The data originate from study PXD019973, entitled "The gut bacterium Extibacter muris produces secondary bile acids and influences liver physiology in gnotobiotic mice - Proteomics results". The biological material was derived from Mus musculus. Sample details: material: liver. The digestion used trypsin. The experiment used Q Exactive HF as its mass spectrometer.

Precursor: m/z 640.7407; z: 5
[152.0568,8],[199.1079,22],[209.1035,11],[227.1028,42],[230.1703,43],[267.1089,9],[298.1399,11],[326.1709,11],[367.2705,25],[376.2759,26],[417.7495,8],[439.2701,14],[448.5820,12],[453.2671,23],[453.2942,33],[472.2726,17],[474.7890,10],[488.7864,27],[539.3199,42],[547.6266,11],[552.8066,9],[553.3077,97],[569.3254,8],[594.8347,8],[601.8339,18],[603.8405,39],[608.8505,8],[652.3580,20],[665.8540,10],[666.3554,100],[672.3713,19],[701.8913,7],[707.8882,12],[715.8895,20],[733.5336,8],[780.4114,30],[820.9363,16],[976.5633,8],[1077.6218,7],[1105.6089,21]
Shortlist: {"[+229.1629]-K[+229.1629]SC[+57.0215]AAEPEVEPEAHEGDGDK[+229.1629]K[+229.1629]": "near certain, 99%"}
Modifications: a TMT 6/10/11-plex tag on the N-terminus, a TMT 6/10/11-plex tag on K1, carbamidomethylation on C3, a TMT 6/10/11-plex tag on K20 and a TMT 6/10/11-plex tag on K21 | Backbone bonds with an ion: 15 of 20 | Observed mass: 3198.667 Da | Residues whose order the peaks leave open: K1-C3, P11-E12, G16-D17, G18-D19
Peak annotations: int EP-CO at 199.1079; int AH at 209.1035; int EP at 227.1028; cleaved tag at 230.1703; int HE at 267.1089; int AEP at 298.1399; int PEV at 326.1709; y2++ at 367.2705; y1 at 376.2759; b3++ at 417.7495; y8+++ at 448.5820; b4++ at 453.2671; y4++ at 453.2942; b5++ at 488.7864; y6++ at 539.3199; y11+++ at 547.6266; b6++ at 553.3077; y7-H2O++ at 594.8347; b7++ at 601.8339; y7++ at 603.8405; b8++ at 666.3554; y8++ at 672.3713; y9++ at 707.8882; b9++ at 715.8895; y2 at 733.5336; b10++ at 780.4114; y11++ at 820.9363; b5 at 976.5633; y6 at 1077.6218; b6 at 1105.6089